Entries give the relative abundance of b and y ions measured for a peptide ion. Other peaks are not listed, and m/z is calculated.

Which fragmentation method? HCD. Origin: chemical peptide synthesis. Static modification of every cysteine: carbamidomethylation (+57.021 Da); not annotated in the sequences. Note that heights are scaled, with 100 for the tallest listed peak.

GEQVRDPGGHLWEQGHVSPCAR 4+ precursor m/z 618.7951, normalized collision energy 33
<pre>
685.326 | 100 <b6>
590.271 | 60 <y5>
503.239 | 50 <y4>
596.618 | 50 <y16 3+>
689.340 | 38 <y6>
896.422 | 18 <b9>
720.346 | 17 <y12 2+>
663.804 | 15 <y11 2+>
517.244 | 14 <b10 2+>
823.887 | 14 <b15 2+>
573.786 | 10 <b11 2+>
175.119 | 9 <y1>
795.376 | 8 <b14 2+>
883.420 | 8 <y8>
564.267 | 7 <y15 3+>
826.399 | 7 <y7>
413.703 | 6 <y7 2+>
570.764 | 6 <y10 2+>
845.897 | 6 <y15 2+>
506.243 | 5 <y9 2+>
526.253 | 5 <y13 3+>
595.280 | 5 <b16 3+>
657.314 | 5 <b18 3+>
839.401 | 5 <b8>
1011.479 | 5 <y9>
1033.481 | 5 <b10>
187.071 | 4 <b2>
406.187 | 4 <y3>
628.303 | 4 <b17 3+>
252.123 | 3 <y4 2+>
315.130 | 3 <b3>
414.198 | 3 <b4>
442.214 | 3 <y8 2+>
545.260 | 3 <y14 3+>
817.386 | 3 <y14 2+>
892.417 | 3 <b16 2+>
1140.521 | 3 <y10>
295.639 | 2 <y5 2+>
666.826 | 2 <b12 2+>
894.423 | 2 <y16 2+>
</pre>

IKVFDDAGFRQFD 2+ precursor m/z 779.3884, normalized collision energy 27
<pre>
1217.522 | 100 <y10>
1316.591 | 100 <y11>
242.186 | 81 <b2>
722.846 | 69 <y12 2+>
341.255 | 56 <b3>
1070.454 | 56 <y9>
840.400 | 50 <y7>
955.427 | 50 <y8>
603.350 | 25 <b5>
712.870 | 19 <b12 2+>
769.363 | 19 <y6>
488.323 | 12 <b4>
718.377 | 12 <b6>
565.273 | 6 <y4>
639.336 | 6 <b11 2+>
</pre>

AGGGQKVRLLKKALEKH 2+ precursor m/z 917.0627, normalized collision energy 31
<pre>
839.528 | 100 <b16 2+>
775.480 | 42 <b15 2+>
156.077 | 27 <y1>
710.959 | 13 <b14 2+>
284.172 | 9 <y2>
1236.790 | 9 <b12>
1549.954 | 9 <b15>
1108.695 | 7 <b11>
1420.911 | 7 <b14>
413.214 | 6 <y3>
654.417 | 6 <b13 2+>
980.600 | 6 <b10>
725.430 | 5 <y6>
853.525 | 5 <y7>
526.298 | 4 <y4>
597.336 | 4 <y5>
618.899 | 4 <b12 2+>
1307.827 | 4 <b13>
</pre>

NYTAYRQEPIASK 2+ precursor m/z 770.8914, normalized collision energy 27
<pre>
1026.464 | 100 <b8>
234.145 | 91 <y2>
515.319 | 91 <y5>
305.182 | 86 <y3>
1307.638 | 67 <b11>
1236.601 | 54 <b10>
632.338 | 41 <y11 2+>
278.114 | 36 <b2>
147.113 | 30 <y1>
562.262 | 27 <b9 2+>
1263.669 | 25 <y11>
1394.670 | 22 <b12>
654.323 | 19 <b11 2+>
1162.621 | 17 <y10>
713.870 | 16 <y12 2+>
618.804 | 14 <b10 2+>
1091.584 | 14 <y9>
379.161 | 12 <b3>
513.736 | 11 <b8 2+>
928.521 | 11 <y8>
697.839 | 10 <b12 2+>
769.363 | 10 <b6>
897.421 | 10 <b7>
581.814 | 6 <y10 2+>
450.198 | 5 <b4>
644.361 | 5 <y6>
772.420 | 5 <y7>
418.266 | 4 <y4>
613.262 | 2 <b5>
1123.517 | 2 <b9>
</pre>

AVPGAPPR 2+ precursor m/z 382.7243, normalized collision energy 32
<pre>
497.283 | 100 <y5>
297.672 | 43 <y6 2+>
594.336 | 36 <y6>
369.224 | 29 <y3>
440.262 | 20 <y4>
175.119 | 15 <y1>
171.113 | 4 <b2>
272.172 | 3 <y2>
</pre>

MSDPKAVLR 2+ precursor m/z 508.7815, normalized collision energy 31
<pre>
342.232 | 100 <y6 2+>
683.456 | 41 <y6>
458.309 | 23 <y4>
443.261 | 16 <y8 2+>
175.119 | 12 <y1>
334.107 | 10 <b3>
885.515 | 10 <y8>
399.745 | 9 <y7 2+>
586.404 | 9 <y5>
798.483 | 8 <y7>
219.080 | 5 <b2>
387.271 | 4 <y3>
293.705 | 3 <y5 2+>
288.203 | 2 <y2>
729.360 | 1 <b7>
</pre>

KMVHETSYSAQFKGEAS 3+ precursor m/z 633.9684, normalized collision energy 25
<pre>
897.928 | 100 <b16 2+>
638.314 | 85 <y6>
532.247 | 82 <b9 2+>
631.795 | 71 <b11 2+>
862.409 | 69 <b15 2+>
766.373 | 61 <y7>
567.766 | 58 <b10 2+>
488.731 | 54 <b8 2+>
106.050 | 52 <y1>
837.410 | 43 <y8>
924.442 | 40 <y9>
177.087 | 32 <y2>
491.246 | 23 <y5>
976.456 | 21 <b8>
363.684 | 19 <b6 2+>
383.690 | 19 <y7 2+>
813.392 | 19 <b7>
407.200 | 18 <b7 2+>
705.330 | 17 <b12 2+>
625.313 | 16 <b5>
419.209 | 14 <y8 2+>
496.270 | 13 <b4>
462.725 | 12 <y9 2+>
1063.488 | 12 <b9>
1134.525 | 10 <b10>
544.256 | 9 <y10 2+>
726.360 | 9 <b6>
771.347 | 9 <y14 2+>
313.160 | 8 <b5 2+>
769.377 | 8 <b13 2+>
797.888 | 8 <b14 2+>
886.401 | 7 <y16 2+>
359.211 | 6 <b3>
1087.505 | 5 <y10>
820.881 | 4 <y15 2+>
1174.537 | 4 <y11>
1262.583 | 4 <b11>
363.151 | 3 <y4>
248.639 | 2 <b4 2+>
</pre>

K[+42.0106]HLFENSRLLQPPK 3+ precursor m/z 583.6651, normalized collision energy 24
<pre>
721.412 | 100 <y12 2+>
704.888 | 85 <b11 2+>
308.172 | 38 <b2>
341.218 | 33 <y3>
664.870 | 29 <y11 2+>
789.941 | 20 <y13 2+>
640.859 | 11 <b10 2+>
753.415 | 10 <b12 2+>
421.256 | 8 <b3>
244.166 | 7 <y2>
526.814 | 6 <y9 2+>
591.336 | 5 <y10 2+>
147.113 | 2 <y1>
527.775 | 2 <b8 2+>
697.367 | 2 <b5>
</pre>

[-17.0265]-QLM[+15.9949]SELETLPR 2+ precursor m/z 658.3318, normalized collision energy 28
<pre>
372.159 | 100 <b3>
272.172 | 72 <y2>
728.430 | 69 <y6>
615.346 | 49 <y5>
944.505 | 43 <y8>
486.303 | 35 <y4>
385.256 | 25 <y3>
857.473 | 18 <y7>
588.233 | 17 <b5>
459.191 | 16 <b4>
701.317 | 14 <b6>
175.119 | 10 <y1>
546.274 | 7 <y9 2+>
225.123 | 2 <b2>
</pre>

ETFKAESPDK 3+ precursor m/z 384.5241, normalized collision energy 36
<pre>
359.193 | 100 <y3>
262.140 | 70 <y2>
446.225 | 56 <y4>
147.113 | 54 <y1>
646.304 | 45 <y6>
180.100 | 19 <y3 2+>
231.098 | 11 <b2>
774.399 | 11 <y7>
575.267 | 9 <y5>
387.703 | 6 <y7 2+>
223.616 | 2 <y4 2+>
</pre>

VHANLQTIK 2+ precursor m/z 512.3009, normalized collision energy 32
<pre>
462.767 | 100 <y8 2+>
787.467 | 75 <y7>
237.135 | 61 <b2>
147.113 | 17 <y1>
716.430 | 15 <y6>
308.172 | 11 <b3>
361.245 | 8 <y3>
260.197 | 6 <y2>
602.387 | 6 <y5>
535.299 | 5 <b5>
663.357 | 5 <b6>
764.405 | 5 <b7>
924.526 | 4 <y8>
422.215 | 3 <b4>
489.303 | 3 <y4>
382.706 | 2 <b7 2+>
877.489 | 2 <b8>
</pre>

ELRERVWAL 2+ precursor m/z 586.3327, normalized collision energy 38
<pre>
521.811 | 100 <y8 2+>
465.269 | 59 <y7 2+>
520.785 | 49 <b8 2+>
342.693 | 41 <b5 2+>
132.102 | 32 <y1>
203.139 | 30 <y2>
773.430 | 27 <y6>
485.267 | 17 <b7 2+>
644.388 | 14 <y5>
399.235 | 10 <b3>
528.278 | 9 <b4>
392.227 | 7 <b6 2+>
783.447 | 4 <b6>
243.134 | 3 <b2>
389.218 | 3 <y3>
684.379 | 2 <b5>
929.532 | 1 <y7>
969.526 | 1 <b7>
</pre>

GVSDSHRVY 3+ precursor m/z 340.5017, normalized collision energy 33
<pre>
661.342 | 100 <y5>
437.251 | 73 <y3>
287.658 | 67 <y4 2+>
574.310 | 64 <y4>
331.174 | 51 <y5 2+>
182.081 | 29 <y1>
776.369 | 22 <y6>
157.097 | 18 <b2>
432.204 | 16 <y7 2+>
388.688 | 15 <y6 2+>
281.150 | 4 <y2>
</pre>